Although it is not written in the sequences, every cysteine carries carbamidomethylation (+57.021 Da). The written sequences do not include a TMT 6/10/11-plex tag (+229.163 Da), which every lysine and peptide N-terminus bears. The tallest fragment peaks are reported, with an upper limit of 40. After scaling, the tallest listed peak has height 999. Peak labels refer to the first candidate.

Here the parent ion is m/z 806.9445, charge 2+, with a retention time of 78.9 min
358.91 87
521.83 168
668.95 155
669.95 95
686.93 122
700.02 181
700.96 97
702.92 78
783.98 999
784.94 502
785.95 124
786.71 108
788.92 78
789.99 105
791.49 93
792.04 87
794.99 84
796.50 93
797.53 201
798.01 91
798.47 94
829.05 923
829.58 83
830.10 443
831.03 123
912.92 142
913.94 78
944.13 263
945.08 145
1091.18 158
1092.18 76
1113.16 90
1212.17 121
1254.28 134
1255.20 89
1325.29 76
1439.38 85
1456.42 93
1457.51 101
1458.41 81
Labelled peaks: 700.02: y6 | 829.05: y7 | 944.13: y8 | 1091.18: y9 | 1254.28: y10 | 358.91: b1 | 521.83: b2 | 668.95: b3 | 783.98: b4 | 912.92: b5 | 1113.16: b7 | 1212.17: b8 | 1325.29: b9 | 797.53: precursor-H2O 2+ | 700.96: y6 iso1 | 784.94: b4 iso1 | 913.94: b5 iso1 | 945.08: y8 iso1 | 1092.18: y9 iso1 | 1255.20: y10 iso1
Best candidate: EYFDESLVLLR
Confidence: firm, 99%
Also possible: none
PTMs: only the fixed ones
Calculated monoisotopic mass: 1611.8711 Da
Mass error: +2.1 ppm
Explained intensity: 67%
Protein: Galactose-3-O-sulfotransferase 3 (GAL3ST3, Q96A11)
Observed mass: 1611.874 Da
Residues the ladder does not order: S6-L7, L10-R11

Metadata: organism=Homo sapiens. The sample: material: lens capsule; fraction: 23% acetonitrile elution step. The digestion used trypsin. The instrument in this experiment was Orbitrap Fusion; ions were fragmented by CID. The fragment scans are low resolution (about ±0.5 m/z).